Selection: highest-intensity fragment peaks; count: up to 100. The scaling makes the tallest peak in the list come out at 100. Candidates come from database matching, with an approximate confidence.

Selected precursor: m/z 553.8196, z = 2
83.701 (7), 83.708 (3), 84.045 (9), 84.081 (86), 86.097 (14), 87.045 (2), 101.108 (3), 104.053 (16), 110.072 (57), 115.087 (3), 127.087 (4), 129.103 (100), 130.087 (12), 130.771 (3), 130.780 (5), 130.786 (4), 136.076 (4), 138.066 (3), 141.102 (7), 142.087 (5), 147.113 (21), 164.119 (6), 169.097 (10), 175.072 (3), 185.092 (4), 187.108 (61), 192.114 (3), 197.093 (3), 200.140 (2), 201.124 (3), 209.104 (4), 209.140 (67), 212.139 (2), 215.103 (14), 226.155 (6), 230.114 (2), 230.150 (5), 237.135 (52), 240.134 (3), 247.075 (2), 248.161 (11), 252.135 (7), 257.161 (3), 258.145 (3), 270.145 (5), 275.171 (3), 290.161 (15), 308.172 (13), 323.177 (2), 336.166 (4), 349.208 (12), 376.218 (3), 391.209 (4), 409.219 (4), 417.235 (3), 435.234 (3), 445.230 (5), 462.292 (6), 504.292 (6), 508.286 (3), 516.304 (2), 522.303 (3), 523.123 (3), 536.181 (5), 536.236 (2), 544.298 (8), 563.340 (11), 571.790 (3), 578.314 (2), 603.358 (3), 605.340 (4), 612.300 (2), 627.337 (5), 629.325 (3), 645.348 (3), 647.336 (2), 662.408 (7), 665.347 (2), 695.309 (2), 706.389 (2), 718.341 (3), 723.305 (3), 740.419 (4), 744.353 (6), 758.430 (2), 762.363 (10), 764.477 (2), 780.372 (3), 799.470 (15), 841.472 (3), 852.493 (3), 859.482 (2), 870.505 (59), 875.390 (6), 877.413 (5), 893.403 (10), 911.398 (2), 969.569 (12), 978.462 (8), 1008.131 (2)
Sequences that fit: {"HVAHVTITTK": 0.99}
Modifications: none; Elemental formula: C49H83N15O14; Theoretical neutral mass: 1105.6244 Da; Mass error: +0.2 ppm; Explained intensity: 65%; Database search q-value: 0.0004
Explained peaks: imm. K-17 84.081, imm. L/I 86.097, imm. K 101.108, imm. H 110.072, y1-18 129.103, y1-17 130.087, y1 147.113, internal VT 201.124, internal AH 209.104, a2 209.140, y2-18 230.150, b2 237.135, y2 248.161, b3-18 290.161, b3 308.172, b6^2 323.177, y3 349.208, internal AHVT 409.219, a4 417.235, b4 445.230, y4 462.292, a5 516.304, b5 544.298, y5 563.340, b6-18 627.337, b6 645.348, y6 662.408, b7-18 740.419, b7 758.430, y7 799.470, b8-18 841.472, y8-18 852.493, b8 859.482, y8 870.505, y9 969.569

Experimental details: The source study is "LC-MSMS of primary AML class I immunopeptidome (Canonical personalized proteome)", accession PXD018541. The sample was prepared from Homo sapiens. Recorded for this sample: material: leukemic blasts; clinical group: acute myeloid leukemia; extract: MHC class I peptides. Prep note: protease digestion skipped. Instrument | Q Exactive HF.